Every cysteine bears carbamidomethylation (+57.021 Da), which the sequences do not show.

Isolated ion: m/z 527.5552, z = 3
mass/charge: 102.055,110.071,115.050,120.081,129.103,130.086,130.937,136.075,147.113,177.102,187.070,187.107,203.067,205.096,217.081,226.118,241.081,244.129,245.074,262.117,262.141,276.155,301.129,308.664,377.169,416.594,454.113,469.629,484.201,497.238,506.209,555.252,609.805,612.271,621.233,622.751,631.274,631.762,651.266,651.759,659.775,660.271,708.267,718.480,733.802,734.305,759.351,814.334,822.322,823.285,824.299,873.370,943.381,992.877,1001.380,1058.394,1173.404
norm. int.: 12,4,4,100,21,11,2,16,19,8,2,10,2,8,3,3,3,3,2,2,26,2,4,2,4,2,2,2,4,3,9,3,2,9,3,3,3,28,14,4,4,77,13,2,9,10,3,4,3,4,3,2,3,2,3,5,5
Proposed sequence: GGFGPRDADSDEN[+0.9840]DK [99%]
Mods: deamidation on N13 | Monoisotopic mass: 1579.6387 Da | Precursor error: +3.2 ppm | Intensity explained: 80% | Protein: Pumilio homolog 1 (PUM1, Q14671) | Organism: Homo sapiens | Neutral mass: 1579.644 Da | Order not shown by the fragments: P5-A8
Annotated peaks: imm F (120.081), b13++ (660.271), y11++ (631.762), y2 (262.141), y1-H2O (129.103), y1 (147.113), b13-H2O++ (651.266), y6 (708.267), imm E (102.055), y1-NH3 (130.086), y13++ isotope (734.305), y13++ (733.802), y4 (506.209), int(GF) (205.096), int(GF-CO) (177.102), y3 (377.169), b13-NH3++ (651.759), y7 (823.285), b4-H2O (301.129), b2 (115.050), int(DE-CO) (217.081), y11-H2O++ (622.751), int(PRDAD) (555.252), y5 (621.233), y2-H2O (244.129), b10-NH3 (943.381), b9 (873.370), int(DS) (203.067), int(DE) (245.074), b3 (262.117), int(DA) (187.070)

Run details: The sample was obtained from Homo sapiens. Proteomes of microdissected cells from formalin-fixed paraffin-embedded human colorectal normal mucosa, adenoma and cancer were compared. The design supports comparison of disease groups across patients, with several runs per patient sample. The sample: material: colorectal tissue, microdissected cells (FFPE); clinical group: adenoma. The enzyme used for digestion was trypsin. These are HCD spectra.